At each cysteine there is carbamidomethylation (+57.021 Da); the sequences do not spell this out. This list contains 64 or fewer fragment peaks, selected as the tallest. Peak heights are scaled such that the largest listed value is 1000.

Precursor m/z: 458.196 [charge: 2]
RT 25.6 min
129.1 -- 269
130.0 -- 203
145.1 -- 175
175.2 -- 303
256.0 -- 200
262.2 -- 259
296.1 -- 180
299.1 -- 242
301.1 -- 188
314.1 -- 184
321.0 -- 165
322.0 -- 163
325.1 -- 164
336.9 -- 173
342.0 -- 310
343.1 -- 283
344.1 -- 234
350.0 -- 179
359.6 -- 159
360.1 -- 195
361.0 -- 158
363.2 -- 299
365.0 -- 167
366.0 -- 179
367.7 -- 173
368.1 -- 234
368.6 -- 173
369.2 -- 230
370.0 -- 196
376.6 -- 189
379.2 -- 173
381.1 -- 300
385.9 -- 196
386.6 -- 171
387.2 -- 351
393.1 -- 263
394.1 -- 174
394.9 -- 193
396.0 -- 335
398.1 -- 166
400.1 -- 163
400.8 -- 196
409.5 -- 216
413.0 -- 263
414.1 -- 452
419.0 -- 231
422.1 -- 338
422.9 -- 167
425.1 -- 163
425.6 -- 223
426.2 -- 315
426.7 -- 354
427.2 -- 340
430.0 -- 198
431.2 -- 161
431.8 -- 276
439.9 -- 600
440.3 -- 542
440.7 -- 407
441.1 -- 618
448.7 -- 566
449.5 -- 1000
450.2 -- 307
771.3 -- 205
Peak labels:
* 145.1 = b2
* 175.2 = y1
* 262.2 = y2
* 301.1 = b4-H2O
* 363.2 = y3
* 449.5 = p-H2O++
* 771.3 = y7
Putative peptide: GSSSSM[Oxidation]TSR
Posterior probability: 0.99
Other contenders: n/a
Modifications: oxidation on M6
Chemical formula: C32H58N12O17S
Calculated mass: 914.3764 Da
Intensity explained: 14%
Backbone bonds with an ion: 4 of 8
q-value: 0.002
Protein match: Desmin (Des, P31001)
Protein positions: 44-52
Protein's organism: Mus musculus
Measured neutral mass: 914.377 Da
Residues the ladder does not order: G1-S2, S3-M6

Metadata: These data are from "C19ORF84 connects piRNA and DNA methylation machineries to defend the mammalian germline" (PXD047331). The sample was taken from Mus musculus. Digestion protease: trypsin. The instrument was Orbitrap Fusion Lumos, and the fragmentation method was HCD. The fragment scans are low resolution (about ±0.5 m/z).